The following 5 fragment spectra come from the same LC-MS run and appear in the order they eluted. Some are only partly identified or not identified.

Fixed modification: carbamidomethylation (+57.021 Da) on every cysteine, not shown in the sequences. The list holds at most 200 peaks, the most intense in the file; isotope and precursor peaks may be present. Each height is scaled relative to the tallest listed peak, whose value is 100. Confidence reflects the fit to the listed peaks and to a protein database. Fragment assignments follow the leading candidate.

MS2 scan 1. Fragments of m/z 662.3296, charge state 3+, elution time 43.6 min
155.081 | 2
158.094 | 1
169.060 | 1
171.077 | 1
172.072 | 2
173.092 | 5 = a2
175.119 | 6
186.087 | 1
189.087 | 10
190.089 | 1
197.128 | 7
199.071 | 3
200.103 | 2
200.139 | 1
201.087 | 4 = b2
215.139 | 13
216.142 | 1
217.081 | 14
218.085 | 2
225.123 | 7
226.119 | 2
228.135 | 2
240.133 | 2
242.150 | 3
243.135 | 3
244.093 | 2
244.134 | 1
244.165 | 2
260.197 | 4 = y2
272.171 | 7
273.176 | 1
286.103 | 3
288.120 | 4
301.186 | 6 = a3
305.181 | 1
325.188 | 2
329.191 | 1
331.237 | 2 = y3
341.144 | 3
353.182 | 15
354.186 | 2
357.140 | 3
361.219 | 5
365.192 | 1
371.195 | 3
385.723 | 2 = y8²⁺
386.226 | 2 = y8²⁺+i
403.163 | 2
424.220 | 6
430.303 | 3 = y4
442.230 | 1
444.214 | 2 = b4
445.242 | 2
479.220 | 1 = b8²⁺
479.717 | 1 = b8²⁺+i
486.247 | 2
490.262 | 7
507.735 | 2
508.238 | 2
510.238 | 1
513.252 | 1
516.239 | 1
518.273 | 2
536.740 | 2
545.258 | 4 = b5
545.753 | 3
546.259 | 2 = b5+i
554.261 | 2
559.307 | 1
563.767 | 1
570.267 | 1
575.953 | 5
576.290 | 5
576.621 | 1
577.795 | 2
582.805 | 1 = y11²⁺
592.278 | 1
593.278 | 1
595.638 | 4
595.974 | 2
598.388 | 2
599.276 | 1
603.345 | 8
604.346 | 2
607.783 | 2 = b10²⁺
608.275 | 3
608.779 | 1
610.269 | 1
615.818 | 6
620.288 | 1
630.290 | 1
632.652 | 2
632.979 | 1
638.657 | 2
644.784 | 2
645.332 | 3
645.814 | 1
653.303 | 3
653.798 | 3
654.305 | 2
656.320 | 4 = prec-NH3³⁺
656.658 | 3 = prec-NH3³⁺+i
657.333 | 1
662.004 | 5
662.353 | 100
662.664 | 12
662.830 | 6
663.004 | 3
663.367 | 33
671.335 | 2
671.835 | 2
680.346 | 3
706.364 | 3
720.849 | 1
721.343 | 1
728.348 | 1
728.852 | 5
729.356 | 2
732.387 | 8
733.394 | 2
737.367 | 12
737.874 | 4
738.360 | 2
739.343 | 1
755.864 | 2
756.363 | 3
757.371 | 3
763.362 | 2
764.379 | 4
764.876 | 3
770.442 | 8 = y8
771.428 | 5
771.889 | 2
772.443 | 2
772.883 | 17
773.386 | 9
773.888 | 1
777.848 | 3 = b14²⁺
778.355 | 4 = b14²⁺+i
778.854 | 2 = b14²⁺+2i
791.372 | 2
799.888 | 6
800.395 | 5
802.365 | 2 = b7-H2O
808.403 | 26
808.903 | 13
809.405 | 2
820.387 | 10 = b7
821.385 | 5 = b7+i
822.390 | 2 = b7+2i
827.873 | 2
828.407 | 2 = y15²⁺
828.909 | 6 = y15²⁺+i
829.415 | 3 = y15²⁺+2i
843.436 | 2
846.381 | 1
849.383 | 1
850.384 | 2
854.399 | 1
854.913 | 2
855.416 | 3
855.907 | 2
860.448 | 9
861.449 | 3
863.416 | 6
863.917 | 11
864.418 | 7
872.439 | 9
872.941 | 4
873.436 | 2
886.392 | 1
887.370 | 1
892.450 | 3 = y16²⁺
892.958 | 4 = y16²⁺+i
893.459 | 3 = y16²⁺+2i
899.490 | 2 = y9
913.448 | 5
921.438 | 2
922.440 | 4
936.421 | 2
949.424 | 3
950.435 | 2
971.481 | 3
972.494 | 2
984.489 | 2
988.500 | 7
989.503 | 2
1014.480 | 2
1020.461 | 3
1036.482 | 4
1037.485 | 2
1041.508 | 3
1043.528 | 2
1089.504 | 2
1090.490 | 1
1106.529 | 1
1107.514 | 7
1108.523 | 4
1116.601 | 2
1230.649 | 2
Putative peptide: AEKDTQFHQEPGADVALK at M+1, probability 0.90
Share of listed intensity explained: 13%; Observed mass: 1983.967 Da (M+1 peak)

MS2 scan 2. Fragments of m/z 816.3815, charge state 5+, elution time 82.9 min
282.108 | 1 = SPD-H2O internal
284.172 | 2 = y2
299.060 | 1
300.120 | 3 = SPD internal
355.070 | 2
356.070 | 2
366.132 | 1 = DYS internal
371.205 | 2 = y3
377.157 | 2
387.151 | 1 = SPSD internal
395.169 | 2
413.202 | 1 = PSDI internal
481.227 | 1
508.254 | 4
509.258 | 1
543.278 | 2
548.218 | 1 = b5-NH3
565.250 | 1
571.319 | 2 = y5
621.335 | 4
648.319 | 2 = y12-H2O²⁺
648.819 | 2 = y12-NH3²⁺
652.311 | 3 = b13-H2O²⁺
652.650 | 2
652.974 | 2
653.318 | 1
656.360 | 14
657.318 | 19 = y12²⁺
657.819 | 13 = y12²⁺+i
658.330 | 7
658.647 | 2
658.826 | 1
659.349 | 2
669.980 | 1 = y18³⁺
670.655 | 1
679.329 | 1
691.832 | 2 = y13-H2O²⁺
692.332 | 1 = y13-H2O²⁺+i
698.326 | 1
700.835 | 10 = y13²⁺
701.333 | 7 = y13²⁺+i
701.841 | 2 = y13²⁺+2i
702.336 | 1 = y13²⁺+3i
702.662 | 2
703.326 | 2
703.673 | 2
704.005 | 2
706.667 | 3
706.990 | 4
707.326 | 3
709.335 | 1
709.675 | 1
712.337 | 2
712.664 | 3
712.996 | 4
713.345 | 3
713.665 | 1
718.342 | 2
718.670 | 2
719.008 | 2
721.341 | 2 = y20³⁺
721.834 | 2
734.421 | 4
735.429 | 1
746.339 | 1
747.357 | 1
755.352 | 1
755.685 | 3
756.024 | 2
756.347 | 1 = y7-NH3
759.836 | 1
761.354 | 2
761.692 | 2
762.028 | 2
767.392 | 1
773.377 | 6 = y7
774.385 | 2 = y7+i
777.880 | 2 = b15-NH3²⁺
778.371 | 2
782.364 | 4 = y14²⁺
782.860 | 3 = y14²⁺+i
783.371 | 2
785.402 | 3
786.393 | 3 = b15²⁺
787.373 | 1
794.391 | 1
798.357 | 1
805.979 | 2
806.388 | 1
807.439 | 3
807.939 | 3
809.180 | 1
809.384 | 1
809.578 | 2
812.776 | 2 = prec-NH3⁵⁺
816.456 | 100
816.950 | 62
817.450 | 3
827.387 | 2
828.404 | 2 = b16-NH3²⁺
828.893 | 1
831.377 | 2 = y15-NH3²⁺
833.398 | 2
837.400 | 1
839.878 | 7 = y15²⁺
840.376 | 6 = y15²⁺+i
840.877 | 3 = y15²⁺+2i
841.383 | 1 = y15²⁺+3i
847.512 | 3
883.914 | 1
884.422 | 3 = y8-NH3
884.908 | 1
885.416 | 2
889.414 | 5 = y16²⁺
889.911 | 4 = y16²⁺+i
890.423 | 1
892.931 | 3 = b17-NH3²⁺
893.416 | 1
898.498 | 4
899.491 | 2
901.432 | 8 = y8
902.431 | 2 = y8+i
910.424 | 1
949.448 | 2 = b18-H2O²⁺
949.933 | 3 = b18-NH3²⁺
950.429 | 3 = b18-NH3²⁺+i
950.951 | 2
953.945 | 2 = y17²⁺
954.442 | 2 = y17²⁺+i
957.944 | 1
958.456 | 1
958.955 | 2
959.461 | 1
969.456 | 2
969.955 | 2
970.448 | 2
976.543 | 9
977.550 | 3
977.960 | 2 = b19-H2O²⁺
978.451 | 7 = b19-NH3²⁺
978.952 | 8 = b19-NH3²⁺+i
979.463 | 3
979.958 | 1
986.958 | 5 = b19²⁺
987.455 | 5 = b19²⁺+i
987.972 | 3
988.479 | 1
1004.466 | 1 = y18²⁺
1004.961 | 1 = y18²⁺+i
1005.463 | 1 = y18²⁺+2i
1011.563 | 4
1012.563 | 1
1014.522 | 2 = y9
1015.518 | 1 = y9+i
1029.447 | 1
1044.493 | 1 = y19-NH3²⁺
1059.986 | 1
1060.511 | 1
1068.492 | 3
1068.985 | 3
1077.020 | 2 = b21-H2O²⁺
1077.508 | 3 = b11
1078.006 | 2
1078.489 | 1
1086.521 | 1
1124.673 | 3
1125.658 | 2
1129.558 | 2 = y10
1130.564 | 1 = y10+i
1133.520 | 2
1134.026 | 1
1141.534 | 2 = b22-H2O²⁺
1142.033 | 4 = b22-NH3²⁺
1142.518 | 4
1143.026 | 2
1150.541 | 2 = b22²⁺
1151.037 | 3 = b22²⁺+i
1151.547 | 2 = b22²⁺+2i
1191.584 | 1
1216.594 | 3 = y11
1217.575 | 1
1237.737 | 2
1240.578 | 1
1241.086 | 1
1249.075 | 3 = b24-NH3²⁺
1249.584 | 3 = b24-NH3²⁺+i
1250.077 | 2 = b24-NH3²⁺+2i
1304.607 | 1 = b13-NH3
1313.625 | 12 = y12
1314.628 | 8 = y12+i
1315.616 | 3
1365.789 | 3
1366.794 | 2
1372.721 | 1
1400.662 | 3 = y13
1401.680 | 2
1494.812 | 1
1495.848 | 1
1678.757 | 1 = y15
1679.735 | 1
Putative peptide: QSPDHPTVGASMLHITENGPTEVDYSPSDIQDSSLSHK at M+1, probability 0.85
Share of listed intensity explained: 38%; Observed mass: 4076.871 Da (M+1 peak)

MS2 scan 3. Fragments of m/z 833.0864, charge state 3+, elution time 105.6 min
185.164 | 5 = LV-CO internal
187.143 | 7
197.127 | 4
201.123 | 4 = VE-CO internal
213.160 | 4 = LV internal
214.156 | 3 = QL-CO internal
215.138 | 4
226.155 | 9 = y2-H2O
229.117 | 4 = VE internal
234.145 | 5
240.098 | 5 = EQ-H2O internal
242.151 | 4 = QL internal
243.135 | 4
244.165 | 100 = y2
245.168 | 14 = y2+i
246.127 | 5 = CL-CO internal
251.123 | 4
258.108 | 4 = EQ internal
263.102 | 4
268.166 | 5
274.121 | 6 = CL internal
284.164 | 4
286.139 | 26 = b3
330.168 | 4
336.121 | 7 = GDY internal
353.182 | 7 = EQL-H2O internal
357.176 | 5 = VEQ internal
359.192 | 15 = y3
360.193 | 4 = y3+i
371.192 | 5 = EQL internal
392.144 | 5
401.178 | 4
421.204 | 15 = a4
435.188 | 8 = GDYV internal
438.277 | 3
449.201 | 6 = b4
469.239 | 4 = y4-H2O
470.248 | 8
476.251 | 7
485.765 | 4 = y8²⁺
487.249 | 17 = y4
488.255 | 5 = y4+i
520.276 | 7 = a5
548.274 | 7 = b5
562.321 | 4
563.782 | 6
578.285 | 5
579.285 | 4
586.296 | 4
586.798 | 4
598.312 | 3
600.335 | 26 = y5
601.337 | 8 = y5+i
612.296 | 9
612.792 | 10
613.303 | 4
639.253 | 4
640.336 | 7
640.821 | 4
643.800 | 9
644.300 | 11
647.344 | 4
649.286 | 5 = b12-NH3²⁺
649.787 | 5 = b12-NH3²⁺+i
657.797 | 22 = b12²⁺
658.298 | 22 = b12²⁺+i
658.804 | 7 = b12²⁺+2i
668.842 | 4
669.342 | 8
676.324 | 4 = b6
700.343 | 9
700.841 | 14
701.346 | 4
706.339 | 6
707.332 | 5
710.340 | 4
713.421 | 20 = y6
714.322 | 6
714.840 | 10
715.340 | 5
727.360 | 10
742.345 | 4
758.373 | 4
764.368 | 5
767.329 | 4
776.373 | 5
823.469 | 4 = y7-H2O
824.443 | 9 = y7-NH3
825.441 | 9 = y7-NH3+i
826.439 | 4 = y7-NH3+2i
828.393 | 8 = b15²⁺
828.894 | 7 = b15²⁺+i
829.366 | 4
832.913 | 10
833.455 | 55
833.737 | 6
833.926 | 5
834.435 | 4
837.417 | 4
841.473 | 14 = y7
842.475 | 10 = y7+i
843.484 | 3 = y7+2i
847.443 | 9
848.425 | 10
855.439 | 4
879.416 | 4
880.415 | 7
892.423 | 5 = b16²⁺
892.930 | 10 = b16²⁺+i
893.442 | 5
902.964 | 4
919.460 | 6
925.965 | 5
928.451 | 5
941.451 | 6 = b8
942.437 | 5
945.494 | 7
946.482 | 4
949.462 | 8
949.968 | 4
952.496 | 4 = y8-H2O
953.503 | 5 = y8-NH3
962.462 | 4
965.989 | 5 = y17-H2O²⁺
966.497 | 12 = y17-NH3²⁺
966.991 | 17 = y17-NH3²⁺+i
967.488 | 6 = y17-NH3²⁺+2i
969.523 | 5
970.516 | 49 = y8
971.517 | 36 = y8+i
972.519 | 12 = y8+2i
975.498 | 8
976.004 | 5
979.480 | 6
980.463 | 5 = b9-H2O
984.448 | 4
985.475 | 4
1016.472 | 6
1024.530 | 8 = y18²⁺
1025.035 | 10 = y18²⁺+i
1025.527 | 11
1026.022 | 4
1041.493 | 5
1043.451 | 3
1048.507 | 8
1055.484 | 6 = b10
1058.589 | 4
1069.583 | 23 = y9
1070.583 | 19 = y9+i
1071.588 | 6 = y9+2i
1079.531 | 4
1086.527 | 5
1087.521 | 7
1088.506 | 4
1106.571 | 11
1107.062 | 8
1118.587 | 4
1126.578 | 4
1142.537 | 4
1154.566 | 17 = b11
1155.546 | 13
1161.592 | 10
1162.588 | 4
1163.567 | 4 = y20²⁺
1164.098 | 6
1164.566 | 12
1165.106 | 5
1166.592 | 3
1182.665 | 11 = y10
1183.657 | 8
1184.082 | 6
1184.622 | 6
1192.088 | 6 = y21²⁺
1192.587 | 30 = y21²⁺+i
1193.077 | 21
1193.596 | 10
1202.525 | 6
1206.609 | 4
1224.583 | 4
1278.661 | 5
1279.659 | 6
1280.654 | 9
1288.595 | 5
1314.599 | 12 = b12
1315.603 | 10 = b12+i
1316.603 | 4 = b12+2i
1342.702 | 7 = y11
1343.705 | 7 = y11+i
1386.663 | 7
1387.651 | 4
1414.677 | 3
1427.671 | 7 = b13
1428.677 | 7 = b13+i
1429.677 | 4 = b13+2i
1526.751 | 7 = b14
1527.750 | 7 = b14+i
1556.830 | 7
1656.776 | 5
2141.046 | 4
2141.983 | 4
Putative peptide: IGDYVQQHGGVCLVEQLLQDPK at M+1, probability 0.75
Observed mass: 2496.237 Da (M+1 peak)

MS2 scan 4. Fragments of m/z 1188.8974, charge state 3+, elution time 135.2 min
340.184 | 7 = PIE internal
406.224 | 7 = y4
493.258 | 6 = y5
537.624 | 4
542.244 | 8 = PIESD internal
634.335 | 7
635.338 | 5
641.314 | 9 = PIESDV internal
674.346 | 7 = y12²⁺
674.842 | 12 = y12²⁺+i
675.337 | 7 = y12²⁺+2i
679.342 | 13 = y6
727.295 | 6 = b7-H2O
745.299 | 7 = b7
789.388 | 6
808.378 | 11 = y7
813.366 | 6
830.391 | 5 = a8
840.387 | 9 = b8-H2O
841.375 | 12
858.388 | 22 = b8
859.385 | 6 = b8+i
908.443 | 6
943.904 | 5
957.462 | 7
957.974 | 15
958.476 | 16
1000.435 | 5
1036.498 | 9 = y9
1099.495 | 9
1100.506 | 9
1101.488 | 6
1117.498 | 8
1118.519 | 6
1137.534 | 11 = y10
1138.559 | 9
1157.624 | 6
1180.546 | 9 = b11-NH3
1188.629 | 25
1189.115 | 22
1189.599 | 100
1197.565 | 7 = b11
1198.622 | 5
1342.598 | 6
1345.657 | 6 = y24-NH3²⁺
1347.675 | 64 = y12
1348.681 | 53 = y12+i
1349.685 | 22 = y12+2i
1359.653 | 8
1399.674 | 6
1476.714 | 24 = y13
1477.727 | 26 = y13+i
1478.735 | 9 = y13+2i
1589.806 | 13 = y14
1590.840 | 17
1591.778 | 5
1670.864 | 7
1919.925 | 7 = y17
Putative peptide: LGENDESLPIESDVFN(deam)NTLEPLTEVEWSSATK, probability 0.35; or LGENDESLPIESDVFNNTLEPLTEVEWSSATK at M+1, probability 0.30; or LGENDESLPIESDVFNN(deam)TLEPLTEVEWSSATK, probability 0.25
Observed mass: 3563.670 Da

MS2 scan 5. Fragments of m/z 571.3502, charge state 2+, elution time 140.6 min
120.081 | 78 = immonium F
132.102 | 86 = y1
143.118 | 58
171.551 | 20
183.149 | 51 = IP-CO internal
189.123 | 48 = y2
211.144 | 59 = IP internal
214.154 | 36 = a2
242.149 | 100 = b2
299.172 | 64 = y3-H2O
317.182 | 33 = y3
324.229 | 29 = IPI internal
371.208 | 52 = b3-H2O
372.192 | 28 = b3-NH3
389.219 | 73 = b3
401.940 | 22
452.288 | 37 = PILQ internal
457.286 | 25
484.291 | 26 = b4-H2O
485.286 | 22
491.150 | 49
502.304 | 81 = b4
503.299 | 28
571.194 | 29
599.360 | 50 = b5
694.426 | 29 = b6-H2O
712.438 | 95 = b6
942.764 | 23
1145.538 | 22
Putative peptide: QIFIPILQGL, probability 0.99
Share of listed intensity explained: 78%; Observed mass: 1140.686 Da; Cleavage: one end was not made by the enzyme

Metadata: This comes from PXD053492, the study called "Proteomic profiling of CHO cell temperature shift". Derived from Cricetulus griseus. The study asks how lowering culture temperature changes the proteome of a monoclonal antibody-producing CHO-K1 cell line. Shake-flask cultures were grown at 37 °C, and after 48 h some flasks were shifted to 31 °C while the others stayed at 37 °C. Cells were sampled for label-free LC-MS/MS proteomics. The sample: strain: CHO-K1 (monoclonal antibody producing); material: cells; medium: SFM-II; treatment: 37 °C (no shift). Proteins were subjected to digestion with trypsin. The measurements used Orbitrap Eclipse as the mass spectrometer and HCD for fragmentation.